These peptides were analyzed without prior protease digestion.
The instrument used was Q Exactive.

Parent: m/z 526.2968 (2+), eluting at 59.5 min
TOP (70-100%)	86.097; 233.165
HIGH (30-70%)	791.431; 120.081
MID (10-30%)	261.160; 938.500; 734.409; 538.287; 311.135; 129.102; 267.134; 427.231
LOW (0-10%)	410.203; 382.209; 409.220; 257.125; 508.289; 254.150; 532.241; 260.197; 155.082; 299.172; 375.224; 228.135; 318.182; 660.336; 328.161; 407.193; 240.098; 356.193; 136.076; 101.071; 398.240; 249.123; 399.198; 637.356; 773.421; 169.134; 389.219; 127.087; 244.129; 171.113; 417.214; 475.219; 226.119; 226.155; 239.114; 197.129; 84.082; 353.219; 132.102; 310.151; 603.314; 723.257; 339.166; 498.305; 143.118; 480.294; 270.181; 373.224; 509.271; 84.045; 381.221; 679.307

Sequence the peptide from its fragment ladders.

The neutral mass is 1050.579 Da for the 2+ precursor at m/z 526.2968.

y ions: C-terminus first, starting mass water plus a proton (19.018):
y1 132.102: +113.084 = L/I
y2 260.197: +128.095 = K
y3 375.224: +115.027 = D
y4 538.287: +163.063 = Y
y5 637.356: +99.069 = V
y6 734.409: +97.053 = P
y7 791.431: +57.022 = G
y8 938.500: +147.069 = F
From: last y ion; to: whole peptide (MH+); difference: 113.09 = L/I

b series from the N-terminal end, starting value H+ (1.007):
b2 261.160: +260.153 = a mass that would fit F + L/I
b3 318.182: +57.022 = G

It matches IFGPVYDKL, which is 1050.575 Da by calculation. The ladders do not distinguish L from I.

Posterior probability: 99%
Peaks accounted for: immonium K-NH3 = 84.082 | immonium L/I = 86.097 | immonium F = 120.081 | GP-CO internal = 127.087 | y_1 = 132.102 | immonium Y = 136.076 | GP internal = 155.082 | PV-CO internal = 169.134 | PV internal = 197.129 | a_2 = 233.165 | DK internal = 244.129 | GPV internal = 254.150 | y_2 = 260.197 | b_2 = 261.160 | b_3 = 318.182 | y_3 = 375.224 | YDK internal = 407.193 | GPVY internal = 417.214 | PVYD internal = 475.219 | y_4 = 538.287 | PVYDK internal = 603.314 | y_5 = 637.356 | y_6 = 734.409 | y_7-H2O = 773.421 | y_7 = 791.431 | y_8 = 938.500